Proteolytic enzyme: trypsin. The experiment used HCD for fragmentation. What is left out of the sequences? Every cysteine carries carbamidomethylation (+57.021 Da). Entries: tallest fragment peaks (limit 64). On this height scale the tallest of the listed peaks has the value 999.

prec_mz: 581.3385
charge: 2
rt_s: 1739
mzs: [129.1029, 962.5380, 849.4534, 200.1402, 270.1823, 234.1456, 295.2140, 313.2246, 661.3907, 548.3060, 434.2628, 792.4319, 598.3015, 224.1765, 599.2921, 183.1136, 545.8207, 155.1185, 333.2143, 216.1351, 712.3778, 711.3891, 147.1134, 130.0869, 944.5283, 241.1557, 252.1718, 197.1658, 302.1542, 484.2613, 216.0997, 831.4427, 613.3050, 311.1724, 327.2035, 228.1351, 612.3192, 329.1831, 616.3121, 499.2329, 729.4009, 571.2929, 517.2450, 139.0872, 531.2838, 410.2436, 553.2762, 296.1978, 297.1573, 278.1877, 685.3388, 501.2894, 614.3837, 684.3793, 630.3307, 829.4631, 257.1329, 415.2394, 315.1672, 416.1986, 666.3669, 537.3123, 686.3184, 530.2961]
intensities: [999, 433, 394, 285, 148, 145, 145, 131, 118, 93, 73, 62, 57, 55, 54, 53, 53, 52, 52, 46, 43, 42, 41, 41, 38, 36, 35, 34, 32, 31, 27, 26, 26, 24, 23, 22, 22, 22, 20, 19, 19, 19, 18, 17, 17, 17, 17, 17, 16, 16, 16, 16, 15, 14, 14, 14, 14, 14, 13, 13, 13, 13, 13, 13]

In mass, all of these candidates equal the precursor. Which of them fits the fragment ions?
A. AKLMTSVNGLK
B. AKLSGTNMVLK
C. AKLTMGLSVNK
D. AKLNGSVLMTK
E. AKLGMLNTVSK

It's E: AKLGMLNTVSK.

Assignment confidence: near certain, 99%
Ion assignments: {"129.1029": "y1-H2O", "962.5380": "y9", "849.4534": "y8", "200.1402": "b2", "234.1456": "y2", "295.2140": "b3-H2O", "313.2246": "b3", "661.3907": "y6", "548.3060": "y5", "434.2628": "y4", "792.4319": "y7", "183.1136": "b2-NH3", "545.8207": "y10 2+", "333.2143": "y3", "216.1351": "y2-H2O", "711.3891": "b7-NH3", "147.1134": "y1", "130.0869": "y1-NH3", "944.5283": "y9-H2O", "302.1542": "internal LGM", "484.2613": "b5-NH3", "216.0997": "internal NT", "831.4427": "y8-H2O", "311.1724": "internal LNT-H2O", "228.1351": "internal LN", "329.1831": "internal LNT", "531.2838": "y5-NH3", "296.1978": "b3-NH3", "297.1573": "internal NTV-H2O", "501.2894": "b5", "829.4631": "b8", "415.2394": "b8 2+", "315.1672": "internal NTV", "416.1986": "internal GMLN", "537.3123": "y10-NH3 2+", "530.2961": "y5-H2O"}